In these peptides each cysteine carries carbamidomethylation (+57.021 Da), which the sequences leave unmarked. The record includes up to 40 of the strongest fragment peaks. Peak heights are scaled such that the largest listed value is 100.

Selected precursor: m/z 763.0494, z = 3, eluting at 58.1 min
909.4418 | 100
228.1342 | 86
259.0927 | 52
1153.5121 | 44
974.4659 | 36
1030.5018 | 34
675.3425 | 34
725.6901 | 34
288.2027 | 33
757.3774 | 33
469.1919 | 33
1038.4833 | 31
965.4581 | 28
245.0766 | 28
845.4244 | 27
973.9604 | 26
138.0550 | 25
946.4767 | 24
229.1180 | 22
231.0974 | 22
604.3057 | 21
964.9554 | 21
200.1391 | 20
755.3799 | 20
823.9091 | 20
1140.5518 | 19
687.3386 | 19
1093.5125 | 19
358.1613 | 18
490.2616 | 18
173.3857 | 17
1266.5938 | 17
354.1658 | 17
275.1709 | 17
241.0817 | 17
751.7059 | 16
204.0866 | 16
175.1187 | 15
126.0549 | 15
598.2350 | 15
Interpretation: LNLEGNHANLAGHTYQHEIR
Confidence in the match: high
Also possible: none
Monoisotopic mass: 2286.1254 Da
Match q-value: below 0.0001
Assigned peaks: 175.1187 (y1); 200.1391 (a2); 228.1342 (b2); 288.2027 (y2); 687.3386 (y18 3+); 755.3799 (y13 2+); 757.3774 (parent-NH3 3+); 823.9091 (y14 2+); 845.4244 (y6); 909.4418 (y16 2+); 946.4767 (y7); 964.9554 (y17-H2O 2+); 965.4581 (y17-NH3 2+); 973.9604 (y17 2+); 974.4659 (y17 2+ 13C); 1030.5018 (y18 2+); 1140.5518 (y9)

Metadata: enzyme=trypsin. Instrument and fragmentation method: Orbitrap Fusion, HCD.